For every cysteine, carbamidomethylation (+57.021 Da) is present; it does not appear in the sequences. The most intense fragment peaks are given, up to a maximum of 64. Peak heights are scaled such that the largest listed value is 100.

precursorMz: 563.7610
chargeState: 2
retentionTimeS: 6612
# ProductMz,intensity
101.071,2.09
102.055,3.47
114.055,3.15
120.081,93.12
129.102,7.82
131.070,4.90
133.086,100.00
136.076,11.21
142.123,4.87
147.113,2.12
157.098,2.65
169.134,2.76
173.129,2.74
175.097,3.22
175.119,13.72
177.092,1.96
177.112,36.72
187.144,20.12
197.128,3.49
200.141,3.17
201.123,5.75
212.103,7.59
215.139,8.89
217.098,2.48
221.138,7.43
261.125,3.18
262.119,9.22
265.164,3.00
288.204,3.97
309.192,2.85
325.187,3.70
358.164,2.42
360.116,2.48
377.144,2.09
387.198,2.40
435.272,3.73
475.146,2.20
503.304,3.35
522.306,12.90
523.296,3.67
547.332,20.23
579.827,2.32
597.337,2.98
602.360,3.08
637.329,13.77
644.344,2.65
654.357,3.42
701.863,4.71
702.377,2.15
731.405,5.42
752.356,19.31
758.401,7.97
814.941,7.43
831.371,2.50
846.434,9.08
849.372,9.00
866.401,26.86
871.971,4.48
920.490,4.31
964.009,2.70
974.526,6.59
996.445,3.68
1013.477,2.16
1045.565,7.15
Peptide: [Acetyl]-AFNDDSFIR, very strong
Explained intensity: 36% | Stretches of unproven order: none
Interpreted peaks:
120.081,imm F
866.401,y7+
752.356,y6+
637.329,y5+
175.119,y1+
522.306,y4+
849.372,y7-NH3+
288.204,y2+
435.272,y3+
996.445,y8-NH3+
261.125,b2+
114.055,b1+
1013.477,y8+
377.144,FND internal
Probable second peptide in the scan: LTISPNLLDELAKDEGKLER/4 at m/z 564.31, with b2+ 215.139, y5+ 602.360, y6+ 731.405, y7+ 846.434, y8+ 974.526, y9+ 1045.565

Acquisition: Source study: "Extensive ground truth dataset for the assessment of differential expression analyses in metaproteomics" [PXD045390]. Digested with trypsin. Setup: Orbitrap Exploris 480, HCD.